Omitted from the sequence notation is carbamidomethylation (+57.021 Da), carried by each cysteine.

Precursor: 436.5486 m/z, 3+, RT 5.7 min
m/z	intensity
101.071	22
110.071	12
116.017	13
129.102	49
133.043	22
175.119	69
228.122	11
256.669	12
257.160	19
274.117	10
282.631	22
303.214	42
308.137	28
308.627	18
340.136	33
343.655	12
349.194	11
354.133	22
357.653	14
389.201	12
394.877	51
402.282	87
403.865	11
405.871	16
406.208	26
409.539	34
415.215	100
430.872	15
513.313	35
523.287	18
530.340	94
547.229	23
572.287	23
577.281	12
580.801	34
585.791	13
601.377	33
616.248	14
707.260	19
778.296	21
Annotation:
175.119 → y1
303.214 → y2
402.282 → y3
530.340 → y4
601.377 → y5
523.287 → y8^2
349.194 → y8^3
580.801 → y9^2
547.229 → b4
274.117 → b4^2
707.260 → b5
354.133 → b5^2
778.296 → b6
513.313 → y4-17
257.160 → y4-17^2
572.287 → y9-17^2
415.215 → prec-64^3
430.872 → prec-17^3
101.071 → imm(Q)
133.043 → imm(C(cam))
Proposed peptides:
1. M[+15.9949]DRQCAQVKR [secure, 99%]
Modifications: oxidation on M1
Elemental formula: C50H90N20O17S2
Matched intensity: 64%
Bond coverage: 8 of 9
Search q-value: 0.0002
From protein: Caveolae-associated protein 2 (CAVIN2, O95810)
Residues: 132-141
Precursor neutral mass: 1306.624 Da

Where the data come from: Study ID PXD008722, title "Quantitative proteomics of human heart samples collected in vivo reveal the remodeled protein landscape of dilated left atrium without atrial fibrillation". The analysed material came from Homo sapiens. Sample conditions: material: right atrium biopsy; clinical group: mitral valve regurgitation; fraction: 11. The enzyme used for digestion was trypsin. The mass spectrometer used was Q Exactive, with HCD as the fragmentation method.